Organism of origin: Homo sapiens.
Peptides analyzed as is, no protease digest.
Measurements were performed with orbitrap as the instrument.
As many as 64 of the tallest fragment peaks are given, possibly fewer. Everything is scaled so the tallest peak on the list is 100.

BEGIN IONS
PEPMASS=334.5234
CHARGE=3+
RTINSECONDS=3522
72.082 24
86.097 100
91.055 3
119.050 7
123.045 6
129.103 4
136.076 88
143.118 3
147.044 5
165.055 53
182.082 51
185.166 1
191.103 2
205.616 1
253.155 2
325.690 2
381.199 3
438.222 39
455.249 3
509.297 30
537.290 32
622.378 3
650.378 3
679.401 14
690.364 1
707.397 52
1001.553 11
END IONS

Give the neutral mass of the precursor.
It is 1000.548 Da, since (m/z − 1.00728) × 3 gives that value.

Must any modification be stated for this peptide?
None.

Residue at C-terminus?
Y, tyrosine.

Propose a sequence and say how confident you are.
RSHGVLGLY
Confidence: almost certain

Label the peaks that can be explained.
72.082 -> imm. V | 86.097 -> imm. L/I | 136.076 -> imm. Y | 182.082 -> y1 | 191.103 -> b3^2 | 325.690 -> b6^2 | 381.199 -> b3 | 438.222 -> b4 | 509.297 -> a5 | 537.290 -> b5 | 622.378 -> a6 | 650.378 -> b6 | 679.401 -> a7 | 690.364 -> b7-17 | 707.397 -> b7 | 1001.553 -> p